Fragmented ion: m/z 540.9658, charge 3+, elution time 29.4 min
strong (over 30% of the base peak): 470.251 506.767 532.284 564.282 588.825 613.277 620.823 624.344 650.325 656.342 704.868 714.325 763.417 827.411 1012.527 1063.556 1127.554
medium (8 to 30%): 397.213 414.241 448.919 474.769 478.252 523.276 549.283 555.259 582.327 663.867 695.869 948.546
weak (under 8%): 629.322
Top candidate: VLPALN(+0.98)GKLTGM(+15.99)SFR
Estimated probability: 0.99
Close rivals: none found
Modifications: deamidation on N6 and oxidation on M12
Elemental formula: C72H121N19O21S
Theoretical neutral mass: 1619.8705 Da
Mass error: +3.1 ppm
Bonds covered: 9 of 14
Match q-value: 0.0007
Order not fixed by the main ion series: V1-L2, G11-R15
Annotated peaks: y5 = 613.277 | y6 = 714.325 | y7 = 827.411 | y8^2+ = 478.252 | y9 = 1012.527 | y9^2+ = 506.767 | y10 = 1127.554 | y10^2+ = 564.282 | y11^2+ = 620.823 | y12^2+ = 656.342 | y13^2+ = 704.868 | y13^3+ = 470.251 | y5-CH4SO = 549.283 | y6-CH4SO = 650.325 | y7-CH4SO = 763.417 | y9-CH4SO^2+ = 474.769 | y10-CH4SO = 1063.556 | y10-CH4SO^2+ = 532.284 | y11-CH4SO^2+ = 588.825 | y12-CH4SO^2+ = 624.344 | y13-H2O^2+ = 695.869 | int. PALN(+0.98)GK = 582.327

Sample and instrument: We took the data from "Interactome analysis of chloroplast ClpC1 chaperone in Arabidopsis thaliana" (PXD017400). The biological material was derived from Arabidopsis thaliana. The sample: material: rosette leaf, StrepTactin affinity eluate. The peptides result from digestion with trypsin. Which instrument? Q Exactive.